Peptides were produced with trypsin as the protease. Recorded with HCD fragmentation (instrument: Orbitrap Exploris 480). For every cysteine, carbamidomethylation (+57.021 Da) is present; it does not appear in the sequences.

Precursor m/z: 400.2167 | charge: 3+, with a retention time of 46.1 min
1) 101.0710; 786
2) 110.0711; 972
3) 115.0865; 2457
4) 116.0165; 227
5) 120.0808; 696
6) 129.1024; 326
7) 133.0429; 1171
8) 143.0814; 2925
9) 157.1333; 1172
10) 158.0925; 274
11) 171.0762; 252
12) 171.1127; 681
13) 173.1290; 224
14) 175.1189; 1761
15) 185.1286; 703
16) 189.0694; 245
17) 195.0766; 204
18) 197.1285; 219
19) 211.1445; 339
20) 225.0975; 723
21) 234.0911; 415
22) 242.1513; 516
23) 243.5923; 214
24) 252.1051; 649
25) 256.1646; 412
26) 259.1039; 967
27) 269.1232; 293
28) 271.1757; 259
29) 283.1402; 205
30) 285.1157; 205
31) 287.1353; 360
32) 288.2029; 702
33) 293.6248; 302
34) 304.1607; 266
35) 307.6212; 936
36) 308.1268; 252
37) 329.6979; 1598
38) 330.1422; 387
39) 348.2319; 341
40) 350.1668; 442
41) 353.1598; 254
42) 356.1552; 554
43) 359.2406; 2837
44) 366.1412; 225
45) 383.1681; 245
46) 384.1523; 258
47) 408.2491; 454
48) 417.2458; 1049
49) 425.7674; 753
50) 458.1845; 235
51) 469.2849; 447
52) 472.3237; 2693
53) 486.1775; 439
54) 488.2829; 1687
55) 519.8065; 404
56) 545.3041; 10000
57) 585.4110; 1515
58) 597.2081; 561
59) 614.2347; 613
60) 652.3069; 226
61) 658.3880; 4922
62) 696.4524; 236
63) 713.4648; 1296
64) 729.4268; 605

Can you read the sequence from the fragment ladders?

The precursor's neutral mass is 1197.628 Da, given m/z 400.2167 and charge 3+.

The y series goes from the C-terminus, and its starting value is water plus a proton (19.018):
y1 175.1189: +156.1011 = R
y2 288.2029: +113.0840 = L/I
y3 359.2406: +71.0377 = A
y4 472.3237: +113.0831 = L/I
y5 585.4110: +113.0873 = L/I
y6 713.4648: +128.0538 = Q
Interval from the last y ion to the full peptide (MH+): 485.17 = a stretch that the mass alone does not identify

The b series goes from the N-terminus, and its starting value is a proton (1.007):
b ion 486.1775: +485.1702 = a stretch that the mass alone does not identify
b ion 614.2347: +128.0572 = Q

The steps fix <gap 485.1702>QLLALR, where a mass stands for residues that they leave open. L = Leu or Ile.

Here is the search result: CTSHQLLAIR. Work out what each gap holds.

C(cam)TSH weighs 485.169, for the gap of 485.1702.
Calculated mass 1197.629 Da; observed 1197.628 Da.

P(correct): 99%
Peak assignments: 101.07 -> Q immonium, 110.07 -> H immonium, 133.04 -> a1, 158.09 -> y1-NH3, 175.12 -> y1, 234.09 -> a2, 243.59 -> b4^2, 271.18 -> y2-NH3, 288.20 -> y2, 307.62 -> b5^2, 353.16 -> internal SHQ, 359.24 -> y3, 425.77 -> y7^2, 458.18 -> a4, 469.28 -> y8^2, 472.32 -> y4, 486.18 -> b4, 519.81 -> y9^2, 585.41 -> y5, 597.21 -> b5-NH3, 614.23 -> b5, 713.46 -> y6
Likely co-fragmented peptide: AALGALER, charge 2, m/z 400.73; its peaks: 143.08 -> b2, 256.16 -> b3, 304.16 -> y2, 417.25 -> y3, 488.28 -> y4, 545.30 -> y5, 658.39 -> y6, 729.43 -> y7